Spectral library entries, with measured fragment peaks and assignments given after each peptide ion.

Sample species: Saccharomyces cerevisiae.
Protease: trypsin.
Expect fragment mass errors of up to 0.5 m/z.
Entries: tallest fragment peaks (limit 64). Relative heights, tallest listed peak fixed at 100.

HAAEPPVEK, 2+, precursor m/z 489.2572
mz 209.15 intens 19 "b2"
mz 211.14 intens 5
mz 253.67 intens 4
mz 258.19 intens 7 "y2-H2O"
mz 276.20 intens 7 "y2"
mz 280.18 intens 10 "b3"
mz 326.87 intens 6
mz 338.97 intens 12
mz 339.25 intens 6
mz 367.80 intens 4
mz 391.21 intens 17 "b4-H2O"
mz 392.20 intens 4 "b4-H2O M+1"
mz 395.25 intens 6
mz 409.22 intens 100 "b4"
mz 410.23 intens 30 "b4 M+1"
mz 412.82 intens 7
mz 419.20 intens 4
mz 422.28 intens 6
mz 423.26 intens 12
mz 441.28 intens 6
mz 443.28 intens 5
mz 447.30 intens 4
mz 463.27 intens 8
mz 471.78 intens 9
mz 472.32 intens 34 "y4"
mz 478.28 intens 5 "a5"
mz 480.29 intens 6
mz 482.30 intens 5
mz 494.30 intens 5
mz 495.31 intens 5
mz 506.27 intens 49 "b5"
mz 507.26 intens 5 "b5 M+1"
mz 507.28 intens 11
mz 545.36 intens 6
mz 551.35 intens 11 "y5-H2O"
mz 560.30 intens 4
mz 569.35 intens 5
mz 569.37 intens 86 "y5"
mz 570.37 intens 67
mz 571.37 intens 7
mz 575.33 intens 8 "a6"
mz 603.33 intens 4 "b6"
mz 643.36 intens 4
mz 675.41 intens 4
mz 680.40 intens 5 "y6-H2O"
mz 681.39 intens 8 "y6-NH3"
mz 681.41 intens 5
mz 684.36 intens 5 "b7-H2O"
mz 694.38 intens 8
mz 698.40 intens 4
mz 698.42 intens 6 "y6"
mz 699.42 intens 11
mz 702.39 intens 89 "b7"
mz 703.38 intens 5 "b7 M+1"
mz 703.40 intens 8
mz 769.44 intens 24 "y7"
mz 770.45 intens 16 "y7 M+1"
mz 803.44 intens 5 "a8"
mz 822.47 intens 7 "y8-H2O"
mz 832.44 intens 7
mz 840.48 intens 38 "y8"
mz 841.48 intens 25 "y8 M+1"
mz 842.49 intens 4
mz 844.11 intens 5
Posterior probability: 0.99

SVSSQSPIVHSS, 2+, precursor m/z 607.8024
mz 274.15 intens 9 "b3"
mz 274.18 intens 8
mz 297.11 intens 8
mz 312.17 intens 17 "y3-H2O"
mz 330.18 intens 29 "y3"
mz 343.20 intens 12
mz 343.21 intens 15 "b4-H2O"
mz 361.20 intens 8
mz 361.21 intens 19 "b4"
mz 370.18 intens 11
mz 372.19 intens 10
mz 378.24 intens 35
mz 382.25 intens 10
mz 388.19 intens 24
mz 390.19 intens 9
mz 412.21 intens 9
mz 414.24 intens 10
mz 420.29 intens 8
mz 428.26 intens 11
mz 429.25 intens 13 "y4"
mz 453.24 intens 9
mz 468.21 intens 12
mz 471.26 intens 10
mz 471.28 intens 13 "b5-H2O"
mz 489.27 intens 15 "b5"
mz 490.77 intens 16
mz 506.28 intens 9
mz 509.24 intens 8
mz 514.79 intens 12 "y10²⁺"
mz 515.27 intens 9
mz 515.30 intens 9
mz 517.28 intens 8
mz 542.34 intens 13 "y5"
mz 569.30 intens 9
mz 571.33 intens 10
mz 576.31 intens 19 "b6"
mz 581.29 intens 10
mz 592.25 intens 10
mz 599.31 intens 11
mz 599.34 intens 13
mz 600.29 intens 15
mz 600.79 intens 8
mz 617.31 intens 100
mz 618.32 intens 24
mz 620.32 intens 9
mz 621.37 intens 13 "y6-H2O"
mz 639.39 intens 60 "y6"
mz 640.39 intens 20 "y6 M+1"
mz 726.41 intens 85 "y7"
mz 727.42 intens 33 "y7 M+1"
mz 731.39 intens 11
mz 803.41 intens 25
mz 827.46 intens 36
mz 828.45 intens 25
mz 836.46 intens 11 "y8-H2O"
mz 837.44 intens 14 "y8-NH3"
mz 854.47 intens 15 "y8"
mz 866.41 intens 12
mz 867.40 intens 8
mz 941.50 intens 17 "y9"
mz 1010.53 intens 10 "y10-H2O"
mz 1028.54 intens 42 "y10"
mz 1029.54 intens 14 "y10 M+1"
mz 1030.53 intens 16
Posterior probability: 0.99

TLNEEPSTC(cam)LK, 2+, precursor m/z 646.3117
mz 215.18 intens 3 "b2"
mz 252.14 intens 4
mz 260.24 intens 5 "y2"
mz 310.15 intens 3
mz 312.20 intens 3 "b3-NH3"
mz 329.22 intens 9 "b3"
mz 353.23 intens 5 "y6²⁺"
mz 354.21 intens 3
mz 356.12 intens 4
mz 356.15 intens 5
mz 368.25 intens 4
mz 371.23 intens 3
mz 373.18 intens 26
mz 374.18 intens 3
mz 420.27 intens 5 "y3"
mz 430.27 intens 4 "a4"
mz 431.27 intens 3
mz 440.25 intens 6 "b4-H2O"
mz 441.24 intens 6 "b4-NH3"
mz 458.26 intens 10 "b4"
mz 459.25 intens 3 "b4 M+1"
mz 473.27 intens 3
mz 492.75 intens 3
mz 522.28 intens 4
mz 522.32 intens 3
mz 530.78 intens 5
mz 531.76 intens 3
mz 539.29 intens 17 "y9²⁺"
mz 542.29 intens 4
mz 559.29 intens 9 "a5"
mz 568.31 intens 4
mz 570.28 intens 16 "b5-NH3"
mz 582.31 intens 3
mz 583.34 intens 4
mz 587.30 intens 19 "b5"
mz 588.31 intens 7 "b5 M+1"
mz 591.32 intens 4 "y5-NH3"
mz 595.82 intens 4 "y10²⁺"
mz 596.33 intens 7
mz 597.84 intens 3
mz 608.35 intens 11 "y5"
mz 614.82 intens 3
mz 615.81 intens 3
mz 628.84 intens 3
mz 634.35 intens 4
mz 637.34 intens 5
mz 637.83 intens 3
mz 638.34 intens 7
mz 639.35 intens 2
mz 683.35 intens 4
mz 705.40 intens 100 "y6"
mz 706.40 intens 44 "y6 M+1"
mz 707.40 intens 8
mz 816.43 intens 5 "y7-H2O"
mz 834.44 intens 24 "y7"
mz 835.44 intens 12 "y7 M+1"
mz 841.95 intens 3
mz 924.48 intens 4
mz 931.42 intens 3
mz 963.48 intens 16 "y8"
mz 1060.51 intens 3 "y9-NH3"
mz 1077.52 intens 23 "y9"
mz 1078.53 intens 7 "y9 M+1"
mz 1080.53 intens 7
Posterior probability: 0.99

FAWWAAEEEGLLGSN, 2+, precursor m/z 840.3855
mz 220.13 intens 50 "y2"
mz 230.19 intens 26
mz 260.95 intens 19
mz 277.16 intens 87 "y3"
mz 360.27 intens 21
mz 372.23 intens 31 "y4-H2O"
mz 373.20 intens 25
mz 373.21 intens 36 "y4-NH3"
mz 385.15 intens 19
mz 390.24 intens 100 "y4"
mz 391.24 intens 53
mz 405.23 intens 91 "b3"
mz 406.24 intens 18 "b3 M+1"
mz 411.22 intens 42
mz 416.76 intens 18
mz 420.69 intens 17
mz 452.29 intens 19
mz 457.32 intens 17
mz 462.27 intens 20
mz 467.22 intens 22
mz 474.24 intens 18
mz 477.27 intens 20
mz 485.31 intens 16 "y5-H2O"
mz 496.15 intens 22
mz 499.63 intens 18
mz 503.32 intens 23 "y5"
mz 528.13 intens 19
mz 556.39 intens 29
mz 566.36 intens 21
mz 575.27 intens 29
mz 581.31 intens 18
mz 589.29 intens 17
mz 589.79 intens 38
mz 591.30 intens 36 "b4"
mz 592.31 intens 23
mz 619.84 intens 18
mz 634.35 intens 38 "a5"
mz 636.83 intens 23
mz 646.33 intens 35
mz 646.84 intens 24
mz 662.33 intens 24
mz 662.35 intens 45 "b5"
mz 663.35 intens 26
mz 664.35 intens 21
mz 667.44 intens 25
mz 676.35 intens 23
mz 689.38 intens 57 "y7"
mz 702.38 intens 20
mz 710.42 intens 24
mz 730.88 intens 35
mz 733.38 intens 28 "b6"
mz 830.91 intens 18
mz 830.98 intens 18
mz 831.42 intens 26 "parent-H2O²⁺"
mz 831.92 intens 34
mz 833.55 intens 17
mz 862.43 intens 36 "b7"
mz 947.47 intens 46 "y9"
mz 991.51 intens 68 "b8"
mz 992.51 intens 54 "b8 M+1"
mz 1018.50 intens 30 "y10"
mz 1089.54 intens 17 "y11"
mz 1178.54 intens 16
mz 1321.75 intens 23
Posterior probability: 0.99